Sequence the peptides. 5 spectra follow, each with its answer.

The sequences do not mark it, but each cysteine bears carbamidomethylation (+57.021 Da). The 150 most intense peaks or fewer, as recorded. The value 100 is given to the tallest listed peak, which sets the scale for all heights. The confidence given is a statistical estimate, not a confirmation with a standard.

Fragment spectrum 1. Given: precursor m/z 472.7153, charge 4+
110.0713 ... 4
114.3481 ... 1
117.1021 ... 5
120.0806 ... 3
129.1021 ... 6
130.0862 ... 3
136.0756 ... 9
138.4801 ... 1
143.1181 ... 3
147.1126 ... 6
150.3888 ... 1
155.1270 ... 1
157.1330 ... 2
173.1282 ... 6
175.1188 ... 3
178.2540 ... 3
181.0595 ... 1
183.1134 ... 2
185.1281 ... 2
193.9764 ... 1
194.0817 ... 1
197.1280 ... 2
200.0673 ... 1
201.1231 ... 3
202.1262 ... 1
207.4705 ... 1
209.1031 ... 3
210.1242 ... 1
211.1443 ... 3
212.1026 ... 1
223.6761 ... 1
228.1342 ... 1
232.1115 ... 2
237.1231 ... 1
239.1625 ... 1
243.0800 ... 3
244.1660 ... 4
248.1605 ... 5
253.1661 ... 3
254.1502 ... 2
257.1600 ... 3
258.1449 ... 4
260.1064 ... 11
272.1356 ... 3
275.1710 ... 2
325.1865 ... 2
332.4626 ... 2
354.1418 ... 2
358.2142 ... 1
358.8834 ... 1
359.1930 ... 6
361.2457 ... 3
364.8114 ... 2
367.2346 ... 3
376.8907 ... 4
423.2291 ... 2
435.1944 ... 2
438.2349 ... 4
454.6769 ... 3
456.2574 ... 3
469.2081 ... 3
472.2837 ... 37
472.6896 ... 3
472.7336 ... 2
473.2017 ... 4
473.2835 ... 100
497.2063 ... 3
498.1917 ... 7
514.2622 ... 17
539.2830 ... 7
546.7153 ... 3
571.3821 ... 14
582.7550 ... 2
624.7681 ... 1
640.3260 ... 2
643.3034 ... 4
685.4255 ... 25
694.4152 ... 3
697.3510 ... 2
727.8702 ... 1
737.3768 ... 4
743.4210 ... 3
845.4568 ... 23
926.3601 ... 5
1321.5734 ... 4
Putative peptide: LREDENAEPVGTTYQK with a calcium ion in place of two protons (+37.947 Da) (unlocalised), good
Measured neutral mass: 1886.832 Da
What each peak is: b4 514.2622 | imm. Y 136.0756 | b8++ 498.1917 | y4 539.2830 | y1 147.1126 | internal VGTT 359.1930 | y1-H2O 129.1021 | y3 438.2349 | y2-NH3 258.1449 | b5 643.3034 | b2-NH3 253.1661 | y1-NH3 130.0862 | y2-H2O 257.1600 | b9++ 546.7153 | internal PVG 254.1502 | y2 275.1710 | y5 640.3260 | y6 697.3510

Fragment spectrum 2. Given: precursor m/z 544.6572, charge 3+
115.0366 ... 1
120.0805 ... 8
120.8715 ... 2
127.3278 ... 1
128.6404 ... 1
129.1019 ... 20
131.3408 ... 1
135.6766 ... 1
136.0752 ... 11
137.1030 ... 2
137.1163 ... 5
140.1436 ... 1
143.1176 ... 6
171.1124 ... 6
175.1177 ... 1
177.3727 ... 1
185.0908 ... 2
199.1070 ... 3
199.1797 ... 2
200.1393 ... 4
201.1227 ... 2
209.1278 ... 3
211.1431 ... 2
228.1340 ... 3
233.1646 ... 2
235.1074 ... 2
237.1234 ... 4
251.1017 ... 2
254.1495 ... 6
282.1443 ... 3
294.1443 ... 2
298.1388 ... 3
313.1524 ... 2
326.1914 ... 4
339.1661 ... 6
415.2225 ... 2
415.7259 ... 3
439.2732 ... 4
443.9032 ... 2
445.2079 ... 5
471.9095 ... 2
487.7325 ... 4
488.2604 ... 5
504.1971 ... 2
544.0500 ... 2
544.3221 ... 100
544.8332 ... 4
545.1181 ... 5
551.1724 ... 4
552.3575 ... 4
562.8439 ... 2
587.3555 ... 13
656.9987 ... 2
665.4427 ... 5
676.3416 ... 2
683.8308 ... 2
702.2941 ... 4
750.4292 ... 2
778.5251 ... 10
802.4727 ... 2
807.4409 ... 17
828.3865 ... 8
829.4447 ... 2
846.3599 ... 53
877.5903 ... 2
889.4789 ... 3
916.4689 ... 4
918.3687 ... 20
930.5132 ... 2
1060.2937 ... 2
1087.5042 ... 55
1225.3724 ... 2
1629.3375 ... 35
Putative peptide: NLTNPNTVIILIGNK(+8), good
Mass error: +0.0 ppm
Bonds covered: 7 of 14
Measured neutral mass: 1630.950 Da
What each peak is: y7 778.5251 | y6 665.4427 | y1-H2O 137.1163 | y3 326.1914 | y5 552.3575 | y4 439.2732 | a2 200.1393 | b2 228.1340 | y8 877.5903

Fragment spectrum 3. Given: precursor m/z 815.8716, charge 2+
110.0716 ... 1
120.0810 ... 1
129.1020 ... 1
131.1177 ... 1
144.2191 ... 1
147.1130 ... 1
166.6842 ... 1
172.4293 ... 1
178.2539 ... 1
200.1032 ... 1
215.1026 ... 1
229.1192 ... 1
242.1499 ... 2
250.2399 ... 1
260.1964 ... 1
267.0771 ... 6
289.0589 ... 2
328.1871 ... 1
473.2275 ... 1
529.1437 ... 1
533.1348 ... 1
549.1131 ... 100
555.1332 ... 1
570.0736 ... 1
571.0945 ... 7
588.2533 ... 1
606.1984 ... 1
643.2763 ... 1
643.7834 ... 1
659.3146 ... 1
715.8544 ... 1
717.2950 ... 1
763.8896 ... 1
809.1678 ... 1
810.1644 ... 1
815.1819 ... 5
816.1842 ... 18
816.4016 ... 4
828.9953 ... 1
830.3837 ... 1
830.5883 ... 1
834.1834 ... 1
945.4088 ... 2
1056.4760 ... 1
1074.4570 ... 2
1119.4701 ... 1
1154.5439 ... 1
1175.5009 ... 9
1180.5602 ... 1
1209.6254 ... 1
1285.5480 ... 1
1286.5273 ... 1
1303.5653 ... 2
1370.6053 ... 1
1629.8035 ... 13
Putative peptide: VDIQTEDLEDGTCK(+8), good
Mass error: +0.2 ppm
Bonds covered: 9 of 13
Measured neutral mass: 1629.729 Da
What each peak is: y10 1175.5009 | y9 1074.4570 | y8 945.4088 | y11 1303.5653 | y4 473.2275 | y11-NH3 1286.5273 | b2 215.1026 | y5 588.2533 | b3 328.1871 | y7 830.3837 | y6 717.2950 | y11-H2O 1285.5480 | y11-H2O++ 643.2763 | y11-H2O++ iso1 643.7834

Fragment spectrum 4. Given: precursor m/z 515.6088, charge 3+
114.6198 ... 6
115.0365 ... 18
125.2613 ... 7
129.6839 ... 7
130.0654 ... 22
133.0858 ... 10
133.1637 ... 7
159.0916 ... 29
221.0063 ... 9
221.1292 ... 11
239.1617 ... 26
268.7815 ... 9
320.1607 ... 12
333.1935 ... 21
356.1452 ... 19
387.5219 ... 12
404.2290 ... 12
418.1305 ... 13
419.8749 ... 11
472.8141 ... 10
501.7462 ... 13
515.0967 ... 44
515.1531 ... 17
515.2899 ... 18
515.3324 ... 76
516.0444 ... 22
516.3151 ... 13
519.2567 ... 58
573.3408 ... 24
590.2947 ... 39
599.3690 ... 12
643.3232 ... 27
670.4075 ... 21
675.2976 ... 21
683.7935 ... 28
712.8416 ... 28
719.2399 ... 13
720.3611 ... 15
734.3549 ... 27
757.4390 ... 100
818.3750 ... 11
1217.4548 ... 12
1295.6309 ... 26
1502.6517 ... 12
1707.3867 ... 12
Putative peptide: TFAPEEISAMVLTK(+8), good
Mass error: -0.1 ppm
Bonds covered: 5 of 13
Measured neutral mass: 1543.805 Da
What each peak is: y7 757.4390 | b6 675.2976 | y6 670.4075 | internal PEE 356.1452 | y5 599.3690 | b3 320.1607 | a2 221.1292

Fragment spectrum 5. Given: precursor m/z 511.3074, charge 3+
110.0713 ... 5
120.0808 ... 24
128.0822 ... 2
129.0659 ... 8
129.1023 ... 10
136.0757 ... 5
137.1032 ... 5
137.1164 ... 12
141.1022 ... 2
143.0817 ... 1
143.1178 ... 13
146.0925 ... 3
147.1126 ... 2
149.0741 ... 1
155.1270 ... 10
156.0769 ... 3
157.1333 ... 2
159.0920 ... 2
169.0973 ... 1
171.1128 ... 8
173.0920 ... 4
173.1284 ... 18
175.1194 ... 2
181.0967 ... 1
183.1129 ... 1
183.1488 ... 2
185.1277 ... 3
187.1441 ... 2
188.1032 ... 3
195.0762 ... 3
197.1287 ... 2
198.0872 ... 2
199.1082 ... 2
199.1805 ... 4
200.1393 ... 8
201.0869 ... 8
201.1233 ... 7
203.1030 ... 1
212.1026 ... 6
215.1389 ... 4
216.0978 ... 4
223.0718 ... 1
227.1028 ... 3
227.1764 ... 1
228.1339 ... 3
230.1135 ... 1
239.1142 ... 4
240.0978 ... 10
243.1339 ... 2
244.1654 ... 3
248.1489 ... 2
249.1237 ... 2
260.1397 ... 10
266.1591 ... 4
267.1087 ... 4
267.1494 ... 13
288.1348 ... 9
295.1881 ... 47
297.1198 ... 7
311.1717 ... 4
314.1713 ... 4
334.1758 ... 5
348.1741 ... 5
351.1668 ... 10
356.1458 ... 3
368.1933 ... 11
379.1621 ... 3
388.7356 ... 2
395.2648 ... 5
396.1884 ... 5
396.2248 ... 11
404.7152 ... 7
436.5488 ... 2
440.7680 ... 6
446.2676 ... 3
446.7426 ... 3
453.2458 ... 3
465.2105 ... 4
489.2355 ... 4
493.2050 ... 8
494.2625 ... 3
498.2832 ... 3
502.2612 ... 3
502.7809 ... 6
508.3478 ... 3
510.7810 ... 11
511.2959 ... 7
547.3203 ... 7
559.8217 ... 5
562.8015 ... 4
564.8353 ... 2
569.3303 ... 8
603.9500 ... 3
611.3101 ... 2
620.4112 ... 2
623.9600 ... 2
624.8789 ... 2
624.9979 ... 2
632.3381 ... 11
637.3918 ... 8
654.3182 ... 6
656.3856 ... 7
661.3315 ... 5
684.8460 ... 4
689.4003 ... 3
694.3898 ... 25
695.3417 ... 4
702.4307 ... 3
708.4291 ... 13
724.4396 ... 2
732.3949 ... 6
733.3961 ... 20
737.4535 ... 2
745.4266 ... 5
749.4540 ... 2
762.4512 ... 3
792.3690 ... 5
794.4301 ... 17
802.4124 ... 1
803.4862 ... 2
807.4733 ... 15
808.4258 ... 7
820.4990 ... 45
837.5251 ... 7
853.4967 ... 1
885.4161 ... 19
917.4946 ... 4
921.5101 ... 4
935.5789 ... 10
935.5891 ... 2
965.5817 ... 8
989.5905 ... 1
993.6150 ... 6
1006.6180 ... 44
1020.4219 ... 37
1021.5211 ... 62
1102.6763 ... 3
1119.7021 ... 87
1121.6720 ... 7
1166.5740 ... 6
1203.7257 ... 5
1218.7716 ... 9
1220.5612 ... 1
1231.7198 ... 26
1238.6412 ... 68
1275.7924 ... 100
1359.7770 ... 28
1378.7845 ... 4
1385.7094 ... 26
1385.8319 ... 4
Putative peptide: QQGVLALR(+10)PYLQK(+8), firm
Mass error: +0.2 ppm
Bonds covered: 8 of 12
Measured neutral mass: 1530.900 Da
What each peak is: y11 1275.7924 | y9 1119.7021 | y8 1006.6180 | b12-H2O 1359.7770 | b11-H2O 1231.7198 | y1-H2O 137.1164 | y1 155.1270 | y7 935.5789 | b2-NH3 240.0978 | y10 1218.7716 | b3-NH3 297.1198 | y5 656.3856 | b10-H2O++ 559.8217 | imm. Y 136.0757 | b4-NH3 396.1884 | y2-NH3 266.1591 | b2-H2O 239.1142 | b12++ 689.4003 | y9-NH3 1102.6763 | y12++ 702.4307 | y8-NH3 989.5905

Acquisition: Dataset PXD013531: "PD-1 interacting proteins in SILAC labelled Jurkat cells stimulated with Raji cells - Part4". Material from Homo sapiens was analysed. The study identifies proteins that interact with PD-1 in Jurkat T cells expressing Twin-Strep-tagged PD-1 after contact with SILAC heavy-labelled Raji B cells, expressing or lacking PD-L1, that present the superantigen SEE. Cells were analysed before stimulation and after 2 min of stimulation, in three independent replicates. Protein digestion was performed with trypsin. Source instrument: Orbitrap Fusion Lumos. Fragment m/z values are singly charged equivalents where a charge could be assigned, and as recorded otherwise.